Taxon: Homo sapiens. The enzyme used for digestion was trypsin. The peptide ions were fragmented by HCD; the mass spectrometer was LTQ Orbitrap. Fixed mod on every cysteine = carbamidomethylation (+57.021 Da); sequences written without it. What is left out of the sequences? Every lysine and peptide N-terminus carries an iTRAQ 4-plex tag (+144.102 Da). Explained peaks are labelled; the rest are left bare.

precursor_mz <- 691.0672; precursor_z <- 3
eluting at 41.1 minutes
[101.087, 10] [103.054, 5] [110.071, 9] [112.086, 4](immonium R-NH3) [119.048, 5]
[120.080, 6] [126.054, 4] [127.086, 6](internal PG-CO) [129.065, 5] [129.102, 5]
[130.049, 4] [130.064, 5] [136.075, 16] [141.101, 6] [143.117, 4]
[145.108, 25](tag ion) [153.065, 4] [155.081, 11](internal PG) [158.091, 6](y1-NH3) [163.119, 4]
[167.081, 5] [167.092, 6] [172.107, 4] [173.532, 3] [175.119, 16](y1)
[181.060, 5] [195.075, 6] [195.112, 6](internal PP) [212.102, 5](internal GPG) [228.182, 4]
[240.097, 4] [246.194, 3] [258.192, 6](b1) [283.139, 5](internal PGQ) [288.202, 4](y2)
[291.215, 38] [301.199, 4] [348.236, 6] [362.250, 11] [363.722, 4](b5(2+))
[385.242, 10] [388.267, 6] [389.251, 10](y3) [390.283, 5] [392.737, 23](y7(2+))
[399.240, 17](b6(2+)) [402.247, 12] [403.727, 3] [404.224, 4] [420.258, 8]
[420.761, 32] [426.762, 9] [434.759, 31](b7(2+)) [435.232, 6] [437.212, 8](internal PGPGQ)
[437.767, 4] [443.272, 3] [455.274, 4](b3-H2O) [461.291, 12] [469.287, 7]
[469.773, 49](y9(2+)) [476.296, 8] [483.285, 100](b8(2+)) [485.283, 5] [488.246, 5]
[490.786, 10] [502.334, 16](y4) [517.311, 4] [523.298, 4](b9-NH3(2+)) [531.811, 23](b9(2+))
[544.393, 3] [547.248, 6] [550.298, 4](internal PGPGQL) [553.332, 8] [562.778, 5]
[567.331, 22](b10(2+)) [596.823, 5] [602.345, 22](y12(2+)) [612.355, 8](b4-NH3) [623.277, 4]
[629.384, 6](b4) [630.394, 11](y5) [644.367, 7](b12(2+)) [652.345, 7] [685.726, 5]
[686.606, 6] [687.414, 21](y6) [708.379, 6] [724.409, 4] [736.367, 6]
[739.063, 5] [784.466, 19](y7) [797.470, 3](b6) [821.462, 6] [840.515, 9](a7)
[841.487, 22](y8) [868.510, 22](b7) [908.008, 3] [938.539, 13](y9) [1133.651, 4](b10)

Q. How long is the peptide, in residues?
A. It has 19 residues.

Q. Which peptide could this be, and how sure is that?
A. {"LQSRPAAPPAPGPGQLTLR": "99%"}

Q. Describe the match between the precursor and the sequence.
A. The mass error is -1.1 ppm, as the calculated m/z is 691.0679.

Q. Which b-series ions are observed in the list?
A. b1, b4, b5, b6, b7, b8, b9, b10 and b12.

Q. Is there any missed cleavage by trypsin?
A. None present.